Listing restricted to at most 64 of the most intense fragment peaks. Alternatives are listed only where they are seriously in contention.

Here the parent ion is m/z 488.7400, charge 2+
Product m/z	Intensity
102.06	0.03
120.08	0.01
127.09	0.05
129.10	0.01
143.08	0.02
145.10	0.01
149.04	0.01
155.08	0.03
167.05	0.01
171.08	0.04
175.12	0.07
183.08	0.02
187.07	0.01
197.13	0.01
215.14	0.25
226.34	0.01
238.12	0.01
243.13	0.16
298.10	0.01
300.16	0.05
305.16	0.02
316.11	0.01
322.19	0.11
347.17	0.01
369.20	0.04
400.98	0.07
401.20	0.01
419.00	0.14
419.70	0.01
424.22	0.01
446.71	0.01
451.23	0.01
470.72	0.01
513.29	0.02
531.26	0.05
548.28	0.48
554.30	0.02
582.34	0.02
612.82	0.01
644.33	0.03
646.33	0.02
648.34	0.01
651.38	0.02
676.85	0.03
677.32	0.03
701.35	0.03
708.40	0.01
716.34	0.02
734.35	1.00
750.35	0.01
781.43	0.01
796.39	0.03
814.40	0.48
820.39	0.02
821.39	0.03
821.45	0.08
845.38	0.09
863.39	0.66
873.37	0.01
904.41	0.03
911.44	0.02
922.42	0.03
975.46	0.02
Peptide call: LEGEPEFR
Posterior probability: 50%
Other possibilities: ELGEPEFR (20%)
Observed mass: 975.465 Da
What each peak is, assuming the first: imm E at 102.06 | imm F at 120.08 | y1 at 175.12 | internal EG at 187.07 | a2 at 215.14 | b2 at 243.13 | internal EGE-18 at 298.10 | b3 at 300.16 | y2-17 at 305.16 | internal EGE at 316.11 | y2 at 322.19 | y3 at 451.23 | y4-17 at 531.26 | y4 at 548.28 | y5 at 677.32 | y6-18 at 716.34 | y6 at 734.35 | y7-18 at 845.38 | y7 at 863.39

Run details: Sample details: material: bone; setting: modern reference specimen. The proteins underwent trypsin digestion. Instrument: Orbitrap Exploris 480.